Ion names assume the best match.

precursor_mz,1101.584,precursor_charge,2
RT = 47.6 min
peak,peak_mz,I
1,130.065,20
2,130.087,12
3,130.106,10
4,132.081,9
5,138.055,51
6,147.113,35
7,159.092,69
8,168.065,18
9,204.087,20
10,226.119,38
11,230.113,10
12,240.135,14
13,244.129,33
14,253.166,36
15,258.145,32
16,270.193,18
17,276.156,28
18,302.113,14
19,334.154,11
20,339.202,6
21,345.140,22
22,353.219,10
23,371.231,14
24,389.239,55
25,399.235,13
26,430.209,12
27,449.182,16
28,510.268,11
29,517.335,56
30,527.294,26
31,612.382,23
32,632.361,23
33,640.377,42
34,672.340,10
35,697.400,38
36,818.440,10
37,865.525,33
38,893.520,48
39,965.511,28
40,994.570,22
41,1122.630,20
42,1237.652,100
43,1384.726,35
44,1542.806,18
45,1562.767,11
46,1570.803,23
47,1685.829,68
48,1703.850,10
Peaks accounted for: [(130.087, "y1-17"), (147.113, "y1"), (159.092, "immonium W"), (230.113, "int TQ"), (244.129, "int DK"), (253.166, "b2-17"), (258.145, "y2-18"), (270.193, "b2"), (276.156, "y2"), (302.113, "int WD"), (334.154, "int FW"), (345.140, "int TQD"), (371.231, "y3-18"), (389.239, "y3"), (399.235, "b3"), (430.209, "int WDK"), (449.182, "int DFW"), (510.268, "b4-17"), (517.335, "y4"), (527.294, "b4"), (612.382, "a5"), (632.361, "y5"), (640.377, "b5"), (697.400, "b6"), (818.440, "y6"), (865.525, "a8"), (893.520, "b8"), (965.511, "y7"), (994.570, "b9"), (1122.630, "b10"), (1237.652, "b11"), (1384.726, "b12"), (1542.806, "a13"), (1570.803, "b13"), (1685.829, "b14")]
Candidates, best first:
1. LREQLGPVTQDFWDKLEK | very high
Modified residues: none
Calculated mass: 2201.1481 Da
Matched intensity: 82%
Backbone bonds with an ion: 15 of 17
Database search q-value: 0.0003
Protein: Apolipoprotein A-I (APOA1, A0A9L0RR06)
Position in protein: 83-100
Protein's organism: Equus caballus
Order not shown by the fragments: L1-R2, P7-V8

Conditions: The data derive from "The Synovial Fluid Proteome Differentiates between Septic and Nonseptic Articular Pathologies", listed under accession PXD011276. The material is from Equus caballus. Sample details: material: synovial fluid; health: healthy; collection: post mortem, abattoir; extract: ProteoMiner low-abundance protein enrichment, on-bead tryptic digest. Cleavage enzyme: trypsin. Mass spectrometer: Q Exactive.